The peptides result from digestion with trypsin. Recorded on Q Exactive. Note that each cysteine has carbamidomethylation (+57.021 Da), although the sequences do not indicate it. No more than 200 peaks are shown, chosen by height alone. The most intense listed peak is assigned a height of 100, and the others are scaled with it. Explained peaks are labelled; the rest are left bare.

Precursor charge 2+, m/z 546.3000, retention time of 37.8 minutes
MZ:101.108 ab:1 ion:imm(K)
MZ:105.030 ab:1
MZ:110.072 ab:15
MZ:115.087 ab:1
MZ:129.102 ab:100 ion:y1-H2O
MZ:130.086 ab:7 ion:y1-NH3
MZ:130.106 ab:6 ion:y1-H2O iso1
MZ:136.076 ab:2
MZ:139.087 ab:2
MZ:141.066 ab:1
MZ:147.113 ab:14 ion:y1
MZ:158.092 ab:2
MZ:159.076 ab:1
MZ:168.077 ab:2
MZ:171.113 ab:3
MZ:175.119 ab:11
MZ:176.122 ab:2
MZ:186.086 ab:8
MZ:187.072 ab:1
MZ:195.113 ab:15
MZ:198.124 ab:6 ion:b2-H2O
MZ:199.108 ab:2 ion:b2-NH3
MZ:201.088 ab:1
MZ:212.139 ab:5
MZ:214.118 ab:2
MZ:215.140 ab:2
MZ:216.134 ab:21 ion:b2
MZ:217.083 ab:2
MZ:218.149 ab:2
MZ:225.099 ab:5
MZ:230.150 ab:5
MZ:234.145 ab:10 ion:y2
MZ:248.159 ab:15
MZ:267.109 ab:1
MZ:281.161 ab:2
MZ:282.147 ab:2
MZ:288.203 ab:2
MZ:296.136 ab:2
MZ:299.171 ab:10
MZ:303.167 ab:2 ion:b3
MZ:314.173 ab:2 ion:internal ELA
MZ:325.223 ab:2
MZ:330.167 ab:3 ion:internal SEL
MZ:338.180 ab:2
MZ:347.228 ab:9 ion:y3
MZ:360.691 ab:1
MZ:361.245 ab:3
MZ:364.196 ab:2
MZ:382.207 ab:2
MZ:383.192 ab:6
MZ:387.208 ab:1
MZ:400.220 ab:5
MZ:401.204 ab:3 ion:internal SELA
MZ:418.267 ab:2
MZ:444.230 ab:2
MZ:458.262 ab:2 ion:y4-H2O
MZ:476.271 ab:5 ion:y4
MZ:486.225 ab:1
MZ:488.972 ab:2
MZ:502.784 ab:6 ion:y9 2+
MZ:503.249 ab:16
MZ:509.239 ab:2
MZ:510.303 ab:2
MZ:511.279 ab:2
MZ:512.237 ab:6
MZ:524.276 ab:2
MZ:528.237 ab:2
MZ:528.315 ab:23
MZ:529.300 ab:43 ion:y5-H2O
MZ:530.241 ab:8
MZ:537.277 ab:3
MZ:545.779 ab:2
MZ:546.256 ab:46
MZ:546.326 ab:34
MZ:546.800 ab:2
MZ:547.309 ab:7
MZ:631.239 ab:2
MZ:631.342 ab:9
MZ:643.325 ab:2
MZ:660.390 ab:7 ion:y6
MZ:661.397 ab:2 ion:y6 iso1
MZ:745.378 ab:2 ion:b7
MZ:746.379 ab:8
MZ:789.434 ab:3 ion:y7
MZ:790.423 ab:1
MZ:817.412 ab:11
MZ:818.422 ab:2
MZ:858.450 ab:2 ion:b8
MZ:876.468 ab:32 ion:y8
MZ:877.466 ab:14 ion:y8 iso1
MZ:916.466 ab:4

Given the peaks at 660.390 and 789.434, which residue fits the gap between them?
The two peaks differ by 129.044; this matches glutamate (E), residue mass 129.043.

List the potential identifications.
  SKSELAEISK | firm

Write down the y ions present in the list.
y1, y2, y3, y4, y6, y7, y8 and y9.

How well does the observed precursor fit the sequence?
From the calculated m/z, 546.3008, an error of -1.4 ppm follows.

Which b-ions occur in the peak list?
b2, b3, b7 and b8.